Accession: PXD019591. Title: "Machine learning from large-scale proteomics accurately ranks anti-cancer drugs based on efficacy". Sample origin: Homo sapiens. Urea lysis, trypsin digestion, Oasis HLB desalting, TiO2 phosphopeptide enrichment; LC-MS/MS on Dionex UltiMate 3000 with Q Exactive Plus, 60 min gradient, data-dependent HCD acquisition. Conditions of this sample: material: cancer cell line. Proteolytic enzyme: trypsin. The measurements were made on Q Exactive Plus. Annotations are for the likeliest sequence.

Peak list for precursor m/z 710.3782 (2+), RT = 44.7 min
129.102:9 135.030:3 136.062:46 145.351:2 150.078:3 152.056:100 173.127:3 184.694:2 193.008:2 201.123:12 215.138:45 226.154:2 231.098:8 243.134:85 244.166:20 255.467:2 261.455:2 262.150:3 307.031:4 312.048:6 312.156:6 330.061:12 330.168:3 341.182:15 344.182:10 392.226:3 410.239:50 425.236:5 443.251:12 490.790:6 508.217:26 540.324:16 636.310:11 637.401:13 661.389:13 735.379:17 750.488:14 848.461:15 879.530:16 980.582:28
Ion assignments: 244.166 is y2, 508.217 is y4, 636.310 is y5, 735.379 is y6, 848.461 is y7, 243.134 is b2, 443.251 is b4, 129.102 is y1-H2O, 226.154 is y2-H2O, 410.239 is y4-H3PO4, 637.401 is y6-H3PO4, 750.488 is y7-H3PO4, 879.530 is y8-H3PO4, 980.582 is y9-H3PO4, 490.790 is y9-H3PO4²⁺, 540.324 is y10-H3PO4²⁺, 425.236 is b4-H2O, 215.138 is a2, 661.389 is parent-H3PO4²⁺, 173.127 is internal VT-CO, 201.123 is internal VT, 231.098 is internal TE, 312.156 is internal EVT-H2O, 330.168 is internal EVT, 344.182 is internal TEI
Peptide call: LEVTEIVKPS(+79.97)PK (high, 99%)
PTMs: phosphorylation on S10; Precursor error: -0.2 ppm; Share of listed intensity explained: 69%; Protein match: E3 ubiquitin-protein ligase RBBP6 (RBBP6, Q7Z6E9); Protein's organism: Homo sapiens